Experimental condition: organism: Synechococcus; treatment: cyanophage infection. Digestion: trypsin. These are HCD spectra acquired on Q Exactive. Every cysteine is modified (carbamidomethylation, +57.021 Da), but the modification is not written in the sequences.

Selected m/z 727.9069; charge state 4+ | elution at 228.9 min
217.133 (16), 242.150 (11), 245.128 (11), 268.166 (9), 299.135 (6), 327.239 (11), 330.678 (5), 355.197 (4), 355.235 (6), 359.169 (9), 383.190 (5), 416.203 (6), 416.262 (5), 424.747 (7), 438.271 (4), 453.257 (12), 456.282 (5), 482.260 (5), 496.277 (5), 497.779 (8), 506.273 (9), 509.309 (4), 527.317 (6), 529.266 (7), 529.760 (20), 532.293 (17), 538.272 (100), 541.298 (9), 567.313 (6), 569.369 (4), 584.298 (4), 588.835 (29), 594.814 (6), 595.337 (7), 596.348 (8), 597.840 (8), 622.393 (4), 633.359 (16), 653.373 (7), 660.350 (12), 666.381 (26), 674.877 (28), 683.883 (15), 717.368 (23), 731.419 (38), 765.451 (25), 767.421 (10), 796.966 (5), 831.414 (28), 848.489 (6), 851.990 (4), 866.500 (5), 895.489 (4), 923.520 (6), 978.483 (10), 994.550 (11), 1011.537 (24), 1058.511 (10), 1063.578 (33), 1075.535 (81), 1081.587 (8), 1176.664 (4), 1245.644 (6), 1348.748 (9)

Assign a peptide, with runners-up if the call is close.
  VPADVLAVTGASIATLLAGIPFNGPM[+15.9949]AAVR (confidence 95%)
  PVADVLAVTGASIATLLAGIPFNGPM[+15.9949]AAVR (confidence 5%)
The peaks leave doubt about the order of one residue pair.

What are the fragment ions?
217.133 internal PF-CO
242.150 internal LAG
245.128 internal PF
268.166 b3+
330.678 y6++
355.197 a4+
355.235 internal LLAG
359.169 internal PFN
383.190 b4+
416.262 y4+
482.260 b5+
496.277 internal PADVL
506.273 y10-CH4SO++
529.760 y10-NH3++
538.272 y10++
567.313 internal PADVLA
594.814 y11++
596.348 y6-CH4SO+
653.373 y7-CH4SO+
660.350 y6+
666.381 b7+
717.368 y7+
765.451 b8+
767.421 y8-CH4SO+
831.414 y8+
848.489 b9-H2O+
866.500 b9+
923.520 b10+
978.483 y9+
994.550 b11+
1011.537 y10-CH4SO+
1058.511 y10-NH3+
1063.578 b12-H2O+
1075.535 y10+
1081.587 b12+
1176.664 b13-H2O+
1245.644 y12+
1348.748 b15-H2O+